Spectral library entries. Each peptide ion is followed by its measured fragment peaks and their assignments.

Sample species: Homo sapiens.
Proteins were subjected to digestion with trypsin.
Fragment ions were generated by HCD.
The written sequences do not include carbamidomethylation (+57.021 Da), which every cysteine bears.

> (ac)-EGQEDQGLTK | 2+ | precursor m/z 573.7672
- 101.0702 (0.10) imm(Q),
- 102.0545 (0.06) imm(E),
- 110.0707 (0.08),
- 126.0548 (0.11),
- 129.1017 (0.29) y1-H2O,
- 130.0856 (0.14) y1-NH3,
- 136.0757 (0.08),
- 137.0706 (0.10),
- 144.0650 (0.24) a1,
- 147.1121 (0.25) y1,
- 165.0652 (0.34),
- 169.0608 (0.05),
- 175.1188 (0.05),
- 183.0753 (0.20),
- 186.0861 (0.05) internal GQ,
- 193.0598 (0.67),
- 193.0972 (0.09),
- 198.5510 (0.04),
- 201.0851 (0.08) a2,
- 201.1219 (0.06),
- 203.1021 (0.06),
- 210.0869 (0.22),
- 211.0705 (0.30) b2-H2O,
- 213.0859 (0.05),
- 226.1164 (0.06),
- 228.0966 (0.09),
- 229.0809 (0.07) b2,
- 229.1171 (0.07),
- 230.1473 (0.06) y2-H2O,
- 241.0818 (0.06),
- 246.1073 (0.13),
- 248.1592 (0.45) y2,
- 293.1242 (0.07),
- 321.1169 (0.18),
- 329.1442 (0.05) a3,
- 339.1263 (0.08) b3-H2O,
- 357.1373 (0.08) b3,
- 361.2437 (0.05) y3,
- 405.1376 (0.05),
- 412.1465 (0.05),
- 418.2637 (0.31) y4,
- 430.1577 (0.05) internal GQED,
- 433.1346 (0.05),
- 450.7209 (0.08) y8-H2O++,
- 459.7296 (0.04) y8++,
- 496.6090 (0.08),
- 500.7321 (0.05),
- 502.1585 (0.05),
- 529.2928 (0.15) y5-NH3,
- 546.3218 (0.29) y5,
- 567.2530 (0.07),
- 661.3488 (0.62) y6,
- 665.2781 (0.04),
- 697.2235 (0.04),
- 744.4108 (0.15),
- 772.3770 (0.19) y7-H2O,
- 786.4286 (0.04),
- 790.3901 (1.00) y7,
- 792.9163 (0.08),
- 801.9219 (0.28),
- 883.4093 (0.21),
- 901.4203 (0.35) y8-NH3,
- 918.4418 (0.20) y8,
- 975.4762 (0.14) y9
Certainty: secure

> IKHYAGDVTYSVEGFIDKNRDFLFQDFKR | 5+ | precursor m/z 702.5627
- 120.0807 (0.19) imm(F),
- 129.1023 (0.35),
- 136.0758 (1.00) imm(Y),
- 159.1130 (0.41) internal SV-CO,
- 175.1192 (0.34) y1,
- 187.1080 (0.23) internal SV,
- 201.1234 (0.12) internal VT,
- 223.1085 (0.09) internal YS-CO,
- 229.1187 (0.09) internal VE,
- 237.1234 (0.32) internal TY-CO,
- 242.1871 (0.08) b2,
- 251.1031 (0.11) internal YS,
- 265.1182 (0.10) internal TY,
- 288.2031 (0.13),
- 301.1297 (0.11) internal HY,
- 334.1400 (0.14) internal EGF,
- 393.2006 (0.28) b7++,
- 428.7375 (0.18),
- 442.7340 (0.13) b8++,
- 443.7253 (0.08),
- 450.2820 (0.31) y3,
- 484.2520 (0.11) b9-H2O++,
- 493.2586 (0.23) b9++,
- 544.2137 (0.17),
- 565.3103 (0.12) y4,
- 574.7928 (0.08) b10++,
- 609.2987 (0.14) b11-H2O++,
- 614.9954 (0.11),
- 618.3086 (0.10) b11++,
- 663.6850 (0.08) y15+++,
- 682.6902 (0.40) y16+++,
- 693.3695 (0.14) y5,
- 719.7004 (0.22),
- 725.7043 (0.40) y17+++,
- 743.3862 (0.14) y11++,
- 758.7285 (0.35) y18+++,
- 767.3817 (0.09) b7-H2O,
- 782.0649 (0.13),
- 785.3943 (0.29) b7,
- 787.7374 (0.53) y19+++,
- 806.4446 (0.08),
- 807.4315 (0.37) y12++,
- 840.4350 (0.20) y6,
- 841.4260 (0.12),
- 842.0929 (0.15) y20+++,
- 842.4238 (0.28) y20+++ isotope,
- 843.4561 (0.08),
- 844.9726 (0.11),
- 864.9448 (0.48) y13++,
- 884.4611 (0.25) b8,
- 887.8019 (0.11),
- 921.4877 (0.49) y14++,
- 942.4711 (0.13),
- 967.5009 (0.18) b9-H2O,
- 985.5078 (0.15) b9,
- 995.0184 (0.21) y15++,
- 1015.0167 (0.10) y16-NH3++,
- 1023.5322 (0.57) y16++,
- 1079.0471 (0.14) y17-H2O++,
- 1079.5302 (0.19) y17-NH3++,
- 1088.0530 (0.81) y17++,
- 1100.5876 (0.12) y8,
- 1137.5865 (0.19) y18++,
- 1181.1039 (0.29) y19++
Certainty: secure

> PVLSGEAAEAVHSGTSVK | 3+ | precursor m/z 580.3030
- 101.0716 (0.10),
- 102.0556 (0.17) imm(E),
- 110.0719 (0.64) imm(H),
- 120.0811 (0.32),
- 129.1024 (0.37) y1-H2O,
- 130.0865 (0.28) y1-NH3,
- 136.0760 (0.18),
- 138.0664 (0.08),
- 141.0655 (0.10) internal GT-H2O,
- 145.0609 (0.06) internal SG,
- 147.1130 (0.37) y1,
- 159.0762 (0.10) internal GT,
- 166.0863 (0.06),
- 169.1341 (1.00) a2,
- 173.1284 (0.10) internal LS-CO,
- 175.1195 (0.21),
- 178.1340 (0.11),
- 185.1652 (0.10) internal VL-CO,
- 187.0715 (0.15) internal GE,
- 187.1440 (0.15),
- 197.1288 (0.61) b2,
- 201.0869 (0.11) internal EA,
- 201.1234 (0.10) internal LS,
- 204.1340 (0.05),
- 210.0258 (0.15),
- 213.1600 (0.07) internal VL,
- 215.1396 (0.07),
- 223.1555 (0.69),
- 227.1042 (0.05),
- 232.1405 (0.13),
- 240.1346 (0.12),
- 246.1818 (0.05) y2,
- 251.1506 (0.26),
- 258.1080 (0.07) internal GEA,
- 260.1974 (0.07),
- 272.1241 (0.05) internal EAA,
- 274.1031 (0.14) internal SGE,
- 290.1613 (0.08),
- 310.2132 (0.07) b3,
- 327.1295 (0.05),
- 345.1418 (0.08) internal SGEA,
- 351.1734 (0.05),
- 358.1924 (0.05) y7++,
- 398.2425 (0.13),
- 399.7013 (0.06),
- 441.2086 (0.07),
- 491.2808 (0.08) y5,
- 551.2574 (0.07),
- 578.3172 (0.22) y6,
- 584.3184 (0.05),
- 692.3386 (0.07),
- 693.3411 (0.08),
- 697.3631 (0.06) y7-H2O,
- 715.3721 (0.33) y7,
- 805.4163 (0.07),
- 814.4404 (0.10) y8,
- 885.4839 (0.15) y9,
- 906.4683 (0.25),
- 907.4706 (0.54),
- 909.4639 (0.09),
- 1014.5175 (0.14) y10,
- 1020.5543 (0.12),
- 1085.5594 (0.16) y11,
- 1156.5988 (0.11) y12
Certainty: secure

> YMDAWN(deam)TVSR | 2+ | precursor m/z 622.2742
- 120.0810 (0.20),
- 129.0659 (0.06),
- 129.1022 (0.14),
- 130.0866 (0.04),
- 136.0757 (0.53) imm(Y),
- 157.1335 (0.14),
- 159.0913 (0.04) imm(W),
- 171.0760 (0.04),
- 173.1284 (0.20) internal TV-CO,
- 175.1189 (0.17) y1,
- 185.1284 (0.07),
- 199.1801 (0.05),
- 201.1234 (0.04) internal TV,
- 219.0798 (0.03) internal MD-CO,
- 219.1128 (1.00),
- 223.1064 (0.04),
- 228.1345 (0.05),
- 243.1090 (0.28),
- 247.0741 (0.04) internal MD,
- 249.1237 (0.11),
- 262.1514 (0.12) y2,
- 267.1161 (0.82) a2,
- 277.1182 (0.14),
- 285.1557 (0.03),
- 295.1114 (0.23) b2,
- 313.1868 (0.16),
- 318.1118 (0.06) internal MDA,
- 328.1980 (0.15),
- 361.2218 (0.04) y3,
- 362.1852 (0.13),
- 392.1485 (0.04),
- 395.2043 (0.06),
- 410.1386 (0.46) b3,
- 462.2686 (0.50) y4,
- 481.1770 (0.11) b4,
- 491.2252 (0.18),
- 518.2927 (0.11),
- 521.7504 (0.06),
- 536.2175 (0.04),
- 576.2764 (0.16),
- 577.2937 (0.87) y5,
- 604.3024 (0.13),
- 607.2798 (0.11),
- 617.3615 (0.14),
- 654.3856 (0.10),
- 689.3599 (0.12),
- 733.3531 (0.19),
- 763.3759 (0.58) y6,
- 773.4516 (0.05),
- 821.3913 (0.04),
- 830.4695 (0.16),
- 834.4080 (0.21) y7,
- 861.4181 (0.19),
- 872.8568 (0.04),
- 887.4952 (0.59),
- 931.4202 (0.05) y8-H2O,
- 932.4541 (0.30),
- 949.4362 (0.93) y8,
- 967.4472 (0.18),
- 984.4351 (0.05),
- 1000.5725 (0.06),
- 1019.5338 (0.04),
- 1060.4963 (0.05),
- 1080.4620 (0.05)
Certainty: secure

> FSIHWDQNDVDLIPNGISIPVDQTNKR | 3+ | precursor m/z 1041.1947
- 110.0717 (0.04) imm(H),
- 120.0807 (0.03) imm(F),
- 175.1188 (0.04) y1,
- 212.1028 (0.10) internal PN,
- 269.1248 (0.27) internal PNG,
- 330.1308 (0.03) internal DVD,
- 337.1885 (0.02),
- 354.2143 (0.14),
- 382.2085 (0.12) internal IPNG,
- 434.2022 (0.06),
- 451.2281 (0.16),
- 452.2201 (0.04),
- 469.2401 (0.08) internal PNGIS,
- 479.2607 (0.21) y8++,
- 485.2505 (0.12) b4,
- 563.7404 (0.03) b9-NH3++,
- 564.3160 (0.11),
- 565.3092 (0.03),
- 572.2438 (0.17) b9++,
- 582.3263 (0.04) internal PNGISI,
- 605.7579 (0.02),
- 621.7808 (0.03) b10++,
- 646.3671 (0.24) y5,
- 661.7752 (0.03),
- 664.3672 (0.03) y12++,
- 670.7836 (0.04) b11-NH3++,
- 671.3298 (0.03) b5,
- 679.2936 (0.39) b11++,
- 722.3368 (0.03),
- 735.8310 (0.06) b12++,
- 736.3347 (0.12),
- 761.3968 (0.16) y6,
- 761.9118 (0.04),
- 769.9181 (0.51) y14++,
- 770.4148 (0.63) y14++ isotope,
- 786.3589 (0.07) b6,
- 914.4086 (0.06) b7,
- 926.1453 (0.03),
- 940.4902 (0.08) y8-NH3,
- 957.5132 (1.00) y8,
- 1035.8641 (0.03),
- 1070.5879 (0.12) y9,
- 1143.4946 (0.07) b9,
- 1144.4802 (0.03),
- 1157.6263 (0.28) y10,
- 1236.5798 (0.03),
- 1242.5510 (0.03) b10,
- 1243.5515 (0.08),
- 1270.7323 (0.04) y11,
- 1320.1610 (0.03),
- 1327.7208 (0.08) y12,
- 1357.5858 (0.15) b11,
- 1358.5885 (0.23) b11 isotope,
- 1442.7371 (0.03),
- 1470.6591 (0.22) b12,
- 1521.8143 (0.06) y14-NH3,
- 1522.8373 (0.03),
- 1537.5189 (0.03),
- 1538.8278 (0.38) y14,
- 1539.8286 (0.54) y14 isotope,
- 1566.7297 (0.02) b13-NH3,
- 1583.7644 (0.36) b13,
- 1584.7445 (0.38),
- 2893.1216 (0.03)
Certainty: secure